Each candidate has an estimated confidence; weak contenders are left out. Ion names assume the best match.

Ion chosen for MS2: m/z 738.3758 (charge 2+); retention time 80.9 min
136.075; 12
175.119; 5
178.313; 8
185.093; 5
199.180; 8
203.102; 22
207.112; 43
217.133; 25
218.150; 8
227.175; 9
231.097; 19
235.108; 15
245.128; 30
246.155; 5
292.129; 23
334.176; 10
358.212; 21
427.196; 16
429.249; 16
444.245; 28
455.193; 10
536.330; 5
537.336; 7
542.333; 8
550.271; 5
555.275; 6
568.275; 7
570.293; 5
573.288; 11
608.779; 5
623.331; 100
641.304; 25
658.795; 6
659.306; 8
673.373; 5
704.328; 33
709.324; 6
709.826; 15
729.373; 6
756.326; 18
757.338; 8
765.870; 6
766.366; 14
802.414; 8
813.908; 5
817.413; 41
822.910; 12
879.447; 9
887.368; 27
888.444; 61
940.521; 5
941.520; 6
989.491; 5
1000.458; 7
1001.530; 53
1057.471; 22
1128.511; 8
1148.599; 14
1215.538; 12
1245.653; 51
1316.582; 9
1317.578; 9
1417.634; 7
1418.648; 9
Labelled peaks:
| m/z | ion |
|---|---|
| 218.150 | y2 +AK |
| 444.245 | y4 +PE |
| 573.288 | y5 +E |
| 704.328 | y6 +M |
| 817.413 | y7 +L |
| 888.444 | y8 +A |
| 1001.530 | y9 +L |
| 1148.599 | y10 +F |
| 1245.653 | y11 +P |
| 623.331 | y11(2+) |
| 231.097 | b2 +TE |
| 555.275 | y5-H2O |
| 570.293 | b5-H2O |
| 203.102 | a2 |
| 729.373 | prec-H2O(2+) |
| 217.133 | int PF-CO |
| 245.128 | int PF |
| 358.212 | int PFL |
| 429.249 | int PFLA |
| 542.333 | int PFLAL |
| 673.373 | int PFLALM |
Top candidate: TEPFLALMEPEAK
Estimated confidence: 99%
Not ruled out: none found
Calculated monoisotopic mass: 1474.7378 Da
Matched intensity: 55%
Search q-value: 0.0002
Order taken from the database: T1-E2, P10-E11, A12-K13
Likely also present: SFGYIILTTSAGIMDHEEAR (3+), giving y1 175.119, b2 235.108, y2 246.155, b3 292.129, b4 455.193, b5 568.275, y5 641.304, y6 756.326, y7 887.368, y9 1057.471, y10 1128.511, y11 1215.538, y12 1316.582, y13 1417.634

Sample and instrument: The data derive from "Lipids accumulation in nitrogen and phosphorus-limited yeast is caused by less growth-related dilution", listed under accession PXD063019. Organisms in this study: Yarrowia lipolytica and Rhodotorula toruloides. Proteins were cut into peptides with trypsin. Peptide fragmentation: HCD.